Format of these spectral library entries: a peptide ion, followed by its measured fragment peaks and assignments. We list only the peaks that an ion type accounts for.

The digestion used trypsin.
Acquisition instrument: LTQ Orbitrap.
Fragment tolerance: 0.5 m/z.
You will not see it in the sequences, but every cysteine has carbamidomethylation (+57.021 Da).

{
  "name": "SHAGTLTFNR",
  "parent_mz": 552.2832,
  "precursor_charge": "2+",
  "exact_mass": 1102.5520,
  "moz": [225.16, 278.26, 296.24, 508.97, 520.27, 537.32, 538.35, 543.13, 567.47, 650.43, 651.62, 751.53, 808.52, 809.60, 879.53, 880.64, 929.44],
  "int": [28, 4, 11, 8, 4, 10, 5, 100, 4, 11, 3, 5, 32, 11, 69, 24, 2],
  "ann": ["b2", "b3-H2O", "b3", "y9(2+)", "y4-NH3", "y4", "y4 isotope", "precursor-H2O(2+)", "b6", "y5", "y5 isotope", "y6", "y7", "y7 isotope", "y8", "y8 isotope", "b9"]
}
Posterior probability: 99%

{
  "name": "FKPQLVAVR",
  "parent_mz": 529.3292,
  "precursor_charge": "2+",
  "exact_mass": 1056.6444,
  "moz": [276.27, 391.94, 444.32, 520.52, 557.46, 614.39, 782.51, 783.61],
  "int": [16, 13, 2, 27, 2, 1, 100, 18],
  "ann": ["b2", "y7(2+)", "y4", "precursor-H2O(2+)", "y5", "b5", "y7", "y7 isotope"]
}
Posterior probability: 98%

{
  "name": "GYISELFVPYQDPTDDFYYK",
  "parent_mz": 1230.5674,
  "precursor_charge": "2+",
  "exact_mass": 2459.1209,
  "moz": [810.48, 881.33, 891.57, 892.42, 909.47, 910.50, 1048.47, 1049.66, 1163.45, 1297.56, 1298.68, 1412.68, 1551.57, 1552.75, 1650.76, 1651.78, 1798.01, 1910.80, 1987.93],
  "int": [6, 2, 20, 5, 56, 18, 5, 2, 6, 3, 3, 4, 100, 62, 10, 7, 6, 2, 2],
  "ann": ["b7", "a8", "b8-H2O", "b8-H2O isotope", "b8", "b8 isotope", "y8", "y8 isotope", "y9", "b11", "b11 isotope", "b12", "y12", "y12 isotope", "y13", "y13 isotope", "y14", "y15", "b17"]
}
Posterior probability: 99%

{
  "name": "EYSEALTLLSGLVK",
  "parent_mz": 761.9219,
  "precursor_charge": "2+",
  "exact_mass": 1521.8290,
  "moz": [359.40, 362.03, 416.41, 503.55, 616.42, 753.27, 830.71, 879.46, 943.63, 1020.51, 1089.58, 1107.37, 1277.59, 1376.72],
  "int": [11, 11, 33, 32, 16, 100, 37, 20, 32, 31, 18, 42, 16, 34],
  "ann": ["y3", "b3-H2O", "y4", "y5", "y6", "precursor-H2O(2+)", "y8", "a8", "y9", "b9", "b10-H2O", "b10", "b12", "b13"]
}
Posterior probability: 99%

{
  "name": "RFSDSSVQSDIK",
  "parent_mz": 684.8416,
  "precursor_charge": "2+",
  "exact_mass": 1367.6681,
  "moz": [260.20, 506.35, 507.38, 593.44, 662.39, 676.05, 779.34, 863.44, 864.59, 907.46, 1109.50, 1110.60, 1222.56],
  "int": [15, 49, 6, 5, 5, 70, 7, 48, 16, 8, 100, 35, 28],
  "ann": ["y2", "b4", "b4 isotope", "b5", "b6-H2O", "precursor-H2O(2+)", "b7", "y8", "y8 isotope", "b8", "b10", "b10 isotope", "b11"]
}
Posterior probability: 99%